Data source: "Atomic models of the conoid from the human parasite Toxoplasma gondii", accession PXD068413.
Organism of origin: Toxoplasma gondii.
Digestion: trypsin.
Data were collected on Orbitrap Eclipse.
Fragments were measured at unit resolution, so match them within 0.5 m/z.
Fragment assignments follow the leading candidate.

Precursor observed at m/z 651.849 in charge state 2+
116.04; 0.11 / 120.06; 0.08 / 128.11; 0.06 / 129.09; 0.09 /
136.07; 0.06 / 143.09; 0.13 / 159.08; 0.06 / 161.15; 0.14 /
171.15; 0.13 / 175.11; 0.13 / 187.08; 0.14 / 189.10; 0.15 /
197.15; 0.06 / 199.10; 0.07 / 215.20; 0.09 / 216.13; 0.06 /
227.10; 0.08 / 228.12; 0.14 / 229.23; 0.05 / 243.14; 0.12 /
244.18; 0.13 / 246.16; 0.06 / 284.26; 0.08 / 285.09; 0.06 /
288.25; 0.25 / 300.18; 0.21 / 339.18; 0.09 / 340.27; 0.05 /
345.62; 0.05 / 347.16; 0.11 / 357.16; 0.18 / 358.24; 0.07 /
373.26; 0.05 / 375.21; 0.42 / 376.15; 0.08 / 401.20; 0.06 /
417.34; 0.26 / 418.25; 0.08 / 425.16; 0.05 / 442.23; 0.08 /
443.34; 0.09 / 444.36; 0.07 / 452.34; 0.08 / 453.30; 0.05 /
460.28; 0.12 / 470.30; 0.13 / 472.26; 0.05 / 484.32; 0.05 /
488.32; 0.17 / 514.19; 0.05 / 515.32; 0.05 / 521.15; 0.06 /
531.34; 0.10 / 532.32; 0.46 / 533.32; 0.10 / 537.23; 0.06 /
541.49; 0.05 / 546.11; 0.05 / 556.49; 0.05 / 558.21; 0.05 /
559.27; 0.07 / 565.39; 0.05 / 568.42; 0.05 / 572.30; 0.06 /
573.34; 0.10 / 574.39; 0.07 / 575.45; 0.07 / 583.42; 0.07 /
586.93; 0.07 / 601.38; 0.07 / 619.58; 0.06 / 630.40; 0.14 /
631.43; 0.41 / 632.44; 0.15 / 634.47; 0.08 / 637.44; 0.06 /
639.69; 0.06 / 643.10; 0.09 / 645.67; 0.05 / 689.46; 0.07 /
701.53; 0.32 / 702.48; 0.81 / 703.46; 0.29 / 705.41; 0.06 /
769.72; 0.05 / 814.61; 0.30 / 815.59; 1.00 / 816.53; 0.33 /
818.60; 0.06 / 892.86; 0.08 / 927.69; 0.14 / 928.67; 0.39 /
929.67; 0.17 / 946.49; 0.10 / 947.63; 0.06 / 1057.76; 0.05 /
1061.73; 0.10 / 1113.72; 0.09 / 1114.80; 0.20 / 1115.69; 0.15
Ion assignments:
mz,ion
175.11,y(1)
288.25,y(2)
417.34,y(3)
532.32,y(4)
631.43,y(5)
702.48,y(6)
815.59,y(7)
928.67,y(8)
1057.76,y(9)
1114.80,y(10)
189.10,b(2)
246.16,b(3)
375.21,b(4)
488.32,b(5)
601.38,b(6)
515.32,y(4)-NH3
171.15,b(2)-H2O
228.12,b(3)-H2O
357.16,b(4)-H2O
470.30,b(5)-H2O
583.42,b(6)-H2O
161.15,a(2)
347.16,a(4)
460.28,a(5)
643.10,p-H2O 2+
376.15,b(4) isotope
418.25,y(3) isotope
533.32,y(4) isotope
632.44,y(5) isotope
703.46,y(6) isotope
816.53,y(7) isotope
929.67,y(8) isotope
1115.69,y(10) isotope
Peptide matches:
1. STGEILAVN(deam)EIR	probable
Chemical formula: C55H95N15O21
Theoretical neutral mass: 1301.6827 Da
Backbone bonds with an ion: 10 of 11
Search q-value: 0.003
Measured neutral mass: 1301.683 Da
Order not shown by the fragments: S1-T2